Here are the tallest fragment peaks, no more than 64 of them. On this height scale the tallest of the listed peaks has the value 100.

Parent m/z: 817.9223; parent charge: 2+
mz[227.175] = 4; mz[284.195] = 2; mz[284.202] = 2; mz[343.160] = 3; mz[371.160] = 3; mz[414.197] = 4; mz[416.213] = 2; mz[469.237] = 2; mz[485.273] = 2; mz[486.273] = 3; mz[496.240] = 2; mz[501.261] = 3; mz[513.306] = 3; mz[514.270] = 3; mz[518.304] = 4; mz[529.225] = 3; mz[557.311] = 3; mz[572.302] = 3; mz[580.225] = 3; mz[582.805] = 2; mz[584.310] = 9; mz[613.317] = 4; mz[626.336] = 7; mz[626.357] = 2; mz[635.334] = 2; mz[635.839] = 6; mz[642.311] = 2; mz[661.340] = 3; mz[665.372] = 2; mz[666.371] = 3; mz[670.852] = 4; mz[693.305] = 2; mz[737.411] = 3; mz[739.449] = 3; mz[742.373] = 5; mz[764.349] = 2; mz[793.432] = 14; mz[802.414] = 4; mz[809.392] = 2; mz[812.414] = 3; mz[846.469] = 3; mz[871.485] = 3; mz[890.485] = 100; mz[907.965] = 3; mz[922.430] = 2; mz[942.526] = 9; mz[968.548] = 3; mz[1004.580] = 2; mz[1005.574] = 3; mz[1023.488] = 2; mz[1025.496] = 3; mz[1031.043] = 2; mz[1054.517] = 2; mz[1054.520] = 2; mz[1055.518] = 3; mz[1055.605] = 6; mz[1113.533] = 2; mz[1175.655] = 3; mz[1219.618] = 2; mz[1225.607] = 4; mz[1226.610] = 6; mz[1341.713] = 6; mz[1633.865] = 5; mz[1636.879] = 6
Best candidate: [Carbamidomethyl]-TYEEIASLVAEQPK
Confidence: outside chance
Neutral mass: 1633.830 Da
Fragment matches: y(4)+ (501.261); y(5)+ (572.302); b(4)+ (580.225); y(11)-NH3++ (584.310); b(5)+ (693.305); b(6)+ (764.349); prec-NH3++ (809.392); y(8)+ (871.485); y(9)+ (942.526); y(10)+ (1055.605)

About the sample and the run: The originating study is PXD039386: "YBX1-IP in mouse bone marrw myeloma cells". The analysed material came from Mus musculus. Recorded for this sample: material: bone marrow myeloma cells; treatment: immunoprecipitation with anti-YBX1 antibody; extract: YBX1 immunoprecipitate, in-gel trypsin digest. The protease used was trypsin. Fragment spectra were generated by CID and measured on Q Exactive HF.